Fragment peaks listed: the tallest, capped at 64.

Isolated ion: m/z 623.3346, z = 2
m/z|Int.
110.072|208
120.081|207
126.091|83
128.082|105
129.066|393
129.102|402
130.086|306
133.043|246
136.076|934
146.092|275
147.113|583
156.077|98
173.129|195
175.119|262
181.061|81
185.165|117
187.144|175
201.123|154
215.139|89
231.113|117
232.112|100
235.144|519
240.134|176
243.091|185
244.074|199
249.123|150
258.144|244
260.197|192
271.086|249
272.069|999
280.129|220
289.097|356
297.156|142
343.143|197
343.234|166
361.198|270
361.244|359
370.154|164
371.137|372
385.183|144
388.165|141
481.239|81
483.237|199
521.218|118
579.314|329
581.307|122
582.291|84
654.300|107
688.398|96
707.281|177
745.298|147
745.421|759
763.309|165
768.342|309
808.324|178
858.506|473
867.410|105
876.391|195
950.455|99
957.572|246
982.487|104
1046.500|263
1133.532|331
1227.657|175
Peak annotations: 129.102 (y1-H2O), 130.086 (y1-NH3), 133.043 (immonium C(cam)), 147.113 (y1), 173.129 (int(VT-CO)), 187.144 (int(TI-CO)), 201.123 (int(VT)), 215.139 (int(TI)), 260.197 (y2), 271.086 (b2-H2O), 272.069 (b2-NH3), 289.097 (b2), 343.234 (y3-H2O), 361.244 (y3), 370.154 (b3-H2O), 371.137 (b3-NH3), 385.183 (int(GNNV)), 388.165 (b3), 483.237 (b4-H2O), 654.300 (b6-H2O), 688.398 (y6), 745.421 (y7), 768.342 (b7-H2O), 858.506 (y8), 867.410 (b8-H2O), 957.572 (y9)
Proposed peptide: QC(cam)VIGNNVTIK, near certain, 99%
Modifications: carbamidomethylation on C2
Error: -0.0 ppm
Intensity explained: 49%
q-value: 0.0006
Observed mass: 1244.655 Da

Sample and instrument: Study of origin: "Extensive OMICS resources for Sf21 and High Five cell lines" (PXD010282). The study covers Spodoptera frugiperda and Trichoplusia ni. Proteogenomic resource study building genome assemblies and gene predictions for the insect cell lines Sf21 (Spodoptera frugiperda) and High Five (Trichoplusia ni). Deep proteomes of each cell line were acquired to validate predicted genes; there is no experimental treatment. Sample details: strain: Sf21; material: cells; extract: tryptic peptides, high pH reversed-phase prefractionated; method: MaxQuant Andromeda peak list, HCD FTMS. Protein digestion was performed with trypsin. Note that fragments of known charge are reported as if singly charged.